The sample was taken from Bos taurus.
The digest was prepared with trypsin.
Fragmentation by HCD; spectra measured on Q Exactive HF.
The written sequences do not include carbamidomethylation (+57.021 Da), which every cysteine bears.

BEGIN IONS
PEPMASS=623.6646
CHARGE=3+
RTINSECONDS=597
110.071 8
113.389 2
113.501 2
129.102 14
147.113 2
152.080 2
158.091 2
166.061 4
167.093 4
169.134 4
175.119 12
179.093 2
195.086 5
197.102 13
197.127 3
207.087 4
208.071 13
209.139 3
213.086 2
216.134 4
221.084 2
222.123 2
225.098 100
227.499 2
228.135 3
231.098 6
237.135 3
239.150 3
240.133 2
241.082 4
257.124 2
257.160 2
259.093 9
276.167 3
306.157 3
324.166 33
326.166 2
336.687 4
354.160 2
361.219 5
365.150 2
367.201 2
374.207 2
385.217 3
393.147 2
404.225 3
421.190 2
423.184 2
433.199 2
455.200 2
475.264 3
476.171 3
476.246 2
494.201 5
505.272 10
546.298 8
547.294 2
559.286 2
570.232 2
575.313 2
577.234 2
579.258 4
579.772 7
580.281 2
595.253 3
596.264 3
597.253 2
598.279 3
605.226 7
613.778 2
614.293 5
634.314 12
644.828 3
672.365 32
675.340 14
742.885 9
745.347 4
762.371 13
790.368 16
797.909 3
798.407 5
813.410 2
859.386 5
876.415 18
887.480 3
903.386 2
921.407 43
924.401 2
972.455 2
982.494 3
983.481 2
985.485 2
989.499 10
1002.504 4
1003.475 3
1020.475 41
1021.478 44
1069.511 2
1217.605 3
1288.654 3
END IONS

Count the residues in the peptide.
The peptide has 18 residues.

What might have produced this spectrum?
KQQPVAGSADSKPVDVSR [very strong]

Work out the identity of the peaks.
- 158.091: y(1)-NH3
- 175.119: y(1)
- 239.150: b(2)-H2O
- 240.133: b(2)-NH3
- 257.160: b(2)
- 336.687: y(6)++
- 361.219: y(3)
- 385.217: b(3)
- 476.246: y(4)
- 575.313: y(5)
- 644.828: y(13)++
- 672.365: y(6)
- 742.885: y(15)++
- 797.909: y(16)-H2O++
- 798.407: y(16)-NH3++
- 887.480: y(8)
- 982.494: b(10)
- 985.485: y(9)-NH3
- 1002.504: y(9)
- 1069.511: b(11)
- 1217.605: y(12)
- 1288.654: y(13)
Probably mixed in: SHVMDEATAQR [z=2] - b(2) 225.098, b(3) 324.166, y(5) 546.298, b(5) 570.232, y(6) 675.340, y(7) 790.368, y(8) 921.407, y(9) 1020.475